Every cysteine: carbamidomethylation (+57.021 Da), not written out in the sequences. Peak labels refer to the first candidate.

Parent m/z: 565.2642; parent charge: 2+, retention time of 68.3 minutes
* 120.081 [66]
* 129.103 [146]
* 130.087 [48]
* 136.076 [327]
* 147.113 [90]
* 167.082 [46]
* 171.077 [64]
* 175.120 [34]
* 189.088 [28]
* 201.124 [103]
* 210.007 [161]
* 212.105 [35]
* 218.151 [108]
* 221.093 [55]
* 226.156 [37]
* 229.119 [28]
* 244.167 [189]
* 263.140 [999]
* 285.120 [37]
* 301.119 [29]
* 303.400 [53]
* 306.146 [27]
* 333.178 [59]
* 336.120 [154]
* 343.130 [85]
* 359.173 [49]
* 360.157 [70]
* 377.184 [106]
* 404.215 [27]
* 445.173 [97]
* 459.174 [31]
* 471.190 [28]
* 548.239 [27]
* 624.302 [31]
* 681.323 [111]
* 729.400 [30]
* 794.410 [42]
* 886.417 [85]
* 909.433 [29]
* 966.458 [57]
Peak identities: y_1-H2O+ = 129.103, y_1-NH3+ = 130.087, immonium Y = 136.076, y_1+ = 147.113, y_2-NH3+ = 201.124, y_2+ = 218.151, b_2+ = 221.093, y_3+ = 333.178, b_3+ = 336.120, y_4+ = 404.215, y_6+ = 624.302, y_7+ = 681.323, y_8+ = 794.410, y_9+ = 909.433, y_10+ = 966.458
Top hit: YGDLGGYAN(+0.98)AK
Assignment confidence: 0.99
Monoisotopic mass: 1128.5088 Da
Matched intensity: 36%
Backbone bonds with an ion: 9 of 10
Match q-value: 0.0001
Observed mass: 1128.514 Da
Stretches of unproven order: G6-Y7

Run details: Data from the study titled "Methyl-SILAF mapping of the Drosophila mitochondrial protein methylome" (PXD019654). Biological source: Drosophila melanogaster. Enzyme: trypsin. Tandem mass spectra were obtained by HCD.